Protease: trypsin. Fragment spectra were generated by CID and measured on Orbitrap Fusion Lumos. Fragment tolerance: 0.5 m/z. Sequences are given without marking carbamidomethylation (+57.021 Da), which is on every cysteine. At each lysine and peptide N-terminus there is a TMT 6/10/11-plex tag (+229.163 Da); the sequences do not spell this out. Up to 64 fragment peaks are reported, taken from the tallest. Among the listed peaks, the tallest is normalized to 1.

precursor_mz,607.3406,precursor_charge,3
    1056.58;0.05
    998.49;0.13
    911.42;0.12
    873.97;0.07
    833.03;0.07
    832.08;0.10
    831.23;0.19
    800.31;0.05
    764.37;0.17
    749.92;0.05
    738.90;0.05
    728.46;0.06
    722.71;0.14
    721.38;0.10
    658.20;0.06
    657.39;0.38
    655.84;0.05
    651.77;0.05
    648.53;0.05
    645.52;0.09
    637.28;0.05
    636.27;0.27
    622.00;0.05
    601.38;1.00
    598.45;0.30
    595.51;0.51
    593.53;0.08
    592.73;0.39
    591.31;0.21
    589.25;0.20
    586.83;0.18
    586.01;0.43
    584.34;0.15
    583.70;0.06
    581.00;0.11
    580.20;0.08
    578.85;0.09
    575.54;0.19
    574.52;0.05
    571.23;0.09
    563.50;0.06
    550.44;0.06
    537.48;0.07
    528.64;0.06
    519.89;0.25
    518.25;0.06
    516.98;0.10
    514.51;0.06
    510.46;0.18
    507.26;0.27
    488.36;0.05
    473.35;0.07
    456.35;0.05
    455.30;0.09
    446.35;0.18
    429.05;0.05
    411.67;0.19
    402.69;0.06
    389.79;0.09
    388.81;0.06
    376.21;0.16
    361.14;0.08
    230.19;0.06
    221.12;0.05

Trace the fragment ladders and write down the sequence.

The precursor appears at m/z 607.3406 with charge 3+; its neutral mass is 1819.000 Da.

Take water plus a proton (19.018) as the start and read the y series from the C-terminus:
y1 376.21: +357.19 = K(+229.16)
y2 507.26: +131.05 = M
y3 636.27: +129.01 = E
y4 764.37: +128.10 = Q
y5 911.42: +147.05 = F
y6 998.49: +87.07 = S
End of the y ladder to MH+: 821.52 = a gap, not read here

b ladder, starting at 1.007 for a proton, read from the N-terminus:
b ion 584.34: +583.33 = a gap, not read here
b ion 721.38: +137.04 = H
b ion 1056.58: +335.20 = a gap, not read here

Joining the ladders at b 721.38 and y 998.49: 101.14 = T

That gives (583.33 Da)HTSFQEMK; these steps do not settle the rest.

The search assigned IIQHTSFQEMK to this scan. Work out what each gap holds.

[TMT6plex]-IIQ accounts for the 583.33 gap (calc. 583.390).
Peptide mass: 1819.007 Da (calculated).

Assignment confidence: 99%
Peak labels: b4²⁺ 361.14 | y1 376.21 | b5-H2O²⁺ 402.69 | b5²⁺ 411.67 | b6-H2O²⁺ 446.35 | b6²⁺ 455.30 | y2 507.26 | b7-H2O²⁺ 519.89 | y7²⁺ 550.44 | b3 584.34 | b8²⁺ 592.73 | prec-H2O³⁺ 601.38 | y3 636.27 | y3 iso1 637.28 | b9²⁺ 657.39 | b4 721.38 | b10²⁺ 722.71 | y4 764.37 | y5 911.42 | y6 998.49 | b7 1056.58